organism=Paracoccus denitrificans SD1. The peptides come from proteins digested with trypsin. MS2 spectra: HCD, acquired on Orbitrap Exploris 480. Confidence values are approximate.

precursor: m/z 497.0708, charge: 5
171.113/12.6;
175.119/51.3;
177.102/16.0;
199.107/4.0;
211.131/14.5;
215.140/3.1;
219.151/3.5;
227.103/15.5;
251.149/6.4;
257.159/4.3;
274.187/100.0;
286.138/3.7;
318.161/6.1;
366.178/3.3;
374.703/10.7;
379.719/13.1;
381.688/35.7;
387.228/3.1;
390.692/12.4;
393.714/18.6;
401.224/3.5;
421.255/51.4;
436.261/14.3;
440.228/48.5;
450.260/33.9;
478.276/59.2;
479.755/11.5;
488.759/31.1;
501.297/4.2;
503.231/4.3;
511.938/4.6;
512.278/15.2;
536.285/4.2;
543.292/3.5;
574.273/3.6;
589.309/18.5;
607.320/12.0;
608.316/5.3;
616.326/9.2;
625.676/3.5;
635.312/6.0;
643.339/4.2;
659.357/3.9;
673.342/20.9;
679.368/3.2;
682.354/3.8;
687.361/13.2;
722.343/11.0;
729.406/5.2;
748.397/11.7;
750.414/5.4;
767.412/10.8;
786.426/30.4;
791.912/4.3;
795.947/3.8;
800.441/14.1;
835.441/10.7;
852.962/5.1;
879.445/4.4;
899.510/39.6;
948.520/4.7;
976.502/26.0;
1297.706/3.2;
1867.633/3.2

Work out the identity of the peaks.
175.12 = y1, 274.19 = y2, 421.26 = y3, 211.13 = y3^2, 478.28 = y4, 607.32 = y5, 722.34 = y6, 835.44 = y7, 948.52 = y8, 543.29 = y9^2, 791.91 = y14^2, 171.11 = b2, 286.14 = b3, 536.29 = b5, 673.34 = b6, 786.43 = b7, 393.71 = b7^2, 899.51 = b8, 450.26 = b8^2, 767.41 = b14^2, 511.94 = b14^3, 625.68 = b17^3, 257.16 = y2-NH3, 589.31 = y5-H2O, 199.11 = internal PE-CO, 227.10 = internal PE, 251.15 = internal IH, 366.18 = internal DIH, 501.30 = internal IHHL, 635.31 = internal PETGLH

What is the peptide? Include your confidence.
VADIHHLLPETGLHIIDEGFVR
Probability: 0.99
Next best: none found

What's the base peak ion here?
The ion observed at m/z 274.187 is y2. It represents the last 2 residues (VR), charge 1+.

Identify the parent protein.
prephenate dehydratase (Pden_1809, A1B312), residues 66 to 87.